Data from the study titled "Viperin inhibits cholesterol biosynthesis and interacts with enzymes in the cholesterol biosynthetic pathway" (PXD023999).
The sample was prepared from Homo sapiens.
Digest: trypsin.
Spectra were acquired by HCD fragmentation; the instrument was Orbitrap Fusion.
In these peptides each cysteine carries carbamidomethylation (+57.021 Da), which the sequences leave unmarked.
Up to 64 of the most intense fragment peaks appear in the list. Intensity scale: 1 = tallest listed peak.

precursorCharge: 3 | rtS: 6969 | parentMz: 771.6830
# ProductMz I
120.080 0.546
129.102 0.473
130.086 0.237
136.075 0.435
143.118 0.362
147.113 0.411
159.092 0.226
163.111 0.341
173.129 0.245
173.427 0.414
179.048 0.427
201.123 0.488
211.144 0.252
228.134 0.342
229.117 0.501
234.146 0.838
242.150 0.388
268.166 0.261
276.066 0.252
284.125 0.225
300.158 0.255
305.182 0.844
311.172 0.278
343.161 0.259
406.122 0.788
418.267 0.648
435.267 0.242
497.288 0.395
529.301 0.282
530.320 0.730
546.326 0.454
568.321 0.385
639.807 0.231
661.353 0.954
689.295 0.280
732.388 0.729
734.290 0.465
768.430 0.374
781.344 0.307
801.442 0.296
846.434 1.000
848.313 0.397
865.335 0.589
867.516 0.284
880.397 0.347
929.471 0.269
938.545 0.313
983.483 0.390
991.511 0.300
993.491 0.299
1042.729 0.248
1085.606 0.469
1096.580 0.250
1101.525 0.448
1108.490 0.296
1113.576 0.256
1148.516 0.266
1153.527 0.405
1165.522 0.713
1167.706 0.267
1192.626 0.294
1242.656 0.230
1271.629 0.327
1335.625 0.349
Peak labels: [(147.113, "y1 +K"), (234.146, "y2 +S"), (305.182, "y3 +A"), (418.267, "y4 +L"), (546.326, "y5 +Q"), (661.353, "y6 +D"), (732.388, "y7 +A"), (846.434, "y8 +N"), (1108.490, "y10 +DM[Oxidation]"), (1165.522, "y11 +G"), (639.807, "y12^2 +L"), (1335.625, "y13 +G"), (201.123, "b2 +IS"), (734.290, "b6"), (865.335, "b7 +M"), (1148.516, "b10 +LGL"), (129.102, "y1-H2O"), (130.086, "y1-NH3"), (529.301, "y5-NH3"), (929.471, "y9-CH4SO"), (1101.525, "y11-CH4SO"), (1271.629, "y13-CH4SO"), (311.172, "b3-H2O"), (848.313, "b7-NH3"), (173.129, "a2"), (228.134, "GLG internal"), (242.150, "QL internal"), (343.161, "GLGD internal"), (406.122, "MCN internal")]
Call: ISQMCNMLGLGDM[Oxidation]NADQLASK
Chance of being right: 99%
Precursor mass error: +0.1 ppm; Intensity explained: 54%; Bond coverage: 15 of 20; Protein: ATPase GET3 (GET3, O43681); Observed mass: 2312.027 Da; Peptide ends: one end was not made by the enzyme; Residues whose order the peaks leave open: I1-S2, Q3-N6, D12-M13